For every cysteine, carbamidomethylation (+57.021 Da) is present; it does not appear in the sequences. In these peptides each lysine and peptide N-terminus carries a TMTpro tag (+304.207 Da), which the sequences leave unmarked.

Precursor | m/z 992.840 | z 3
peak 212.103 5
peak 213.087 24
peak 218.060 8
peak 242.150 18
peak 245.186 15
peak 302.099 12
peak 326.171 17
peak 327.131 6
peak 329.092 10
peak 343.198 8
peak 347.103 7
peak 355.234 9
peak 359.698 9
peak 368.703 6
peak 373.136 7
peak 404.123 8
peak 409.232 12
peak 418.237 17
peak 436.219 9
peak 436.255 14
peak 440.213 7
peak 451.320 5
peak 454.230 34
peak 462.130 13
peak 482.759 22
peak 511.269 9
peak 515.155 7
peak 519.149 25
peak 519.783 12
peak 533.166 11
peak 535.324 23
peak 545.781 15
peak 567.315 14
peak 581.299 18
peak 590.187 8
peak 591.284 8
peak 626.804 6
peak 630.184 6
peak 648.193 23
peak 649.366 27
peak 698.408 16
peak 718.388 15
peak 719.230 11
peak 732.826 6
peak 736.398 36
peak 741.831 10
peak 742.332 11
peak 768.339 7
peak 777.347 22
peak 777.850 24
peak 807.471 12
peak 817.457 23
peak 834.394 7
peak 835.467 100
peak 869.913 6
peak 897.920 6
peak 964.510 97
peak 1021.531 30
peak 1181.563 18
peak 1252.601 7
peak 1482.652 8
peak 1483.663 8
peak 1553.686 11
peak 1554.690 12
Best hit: MVNSVEGCADDALAGLVASNPDLQLL (99%)
Modifications: only the fixed ones
Chemical formula: C120[13C]7H211N31[15N]2O44S2
Matched intensity: 66%
Cleavages seen: 13 of 25
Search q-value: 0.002
Protein: Triokinase/FMN cyclase (Tkfc, Q8VC30)
Taxon: Mus musculus
Observed mass: 2975.498 Da
Order taken from the database: L13-N20, P21-Q24
Marked peaks:
ion	m/z
y2	245.186
y6	698.408
b1	436.255
b2	535.324
b3	649.366
b4	736.398
b5	835.467
b6	964.510
b7	1021.531
b8	1181.563
b9	1252.601
b11	1482.652
b12	1553.686
y3-H2O	355.234
b4-H2O	718.388
b5-H2O	817.457
a5	807.471
NP internal	212.103
PD internal	213.087
GC internal	218.060
LQ internal	242.150
ADD internal	302.099
PDL internal	326.171
NPD internal	327.131
EGC-H2O internal	329.092
EGC internal	347.103
ADDA internal	373.136
GCAD internal	404.123
NPDL internal	440.213
PDLQ internal	454.230
CADD internal	462.130
PDLQL internal	567.315
b11 iso1	1483.663
b12 iso1	1554.690

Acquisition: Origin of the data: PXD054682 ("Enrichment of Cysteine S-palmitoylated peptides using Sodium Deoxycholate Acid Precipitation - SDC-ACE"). The study covers Acyrthosiphon pisum and Mus musculus. The study introduces SDC-ACE, an enrichment method for S-palmitoylated peptides based on their co-precipitation with sodium deoxycholate under acidic conditions. It is applied to mouse brain, to six mouse tissues compared by TMTpro labelling, and to brains of diabetic db/db mice versus wild type. Recorded for this sample: material: tissue membrane protein fraction (pooled TMT mix of six tissues); tmt channels: kidney, heart, brain, liver, brown adipose tissue, white adipose tissue (2 replicates each), tissue mixture; extract: SDC-ACE enriched de-palmitoylated peptides; method: TMTpro labelling, high pH RP fractionation, Orbitrap Exploris 480, HCD; fraction: high pH fraction 04. The protease used was trypsin. The technique used to fragment the peptides was HCD.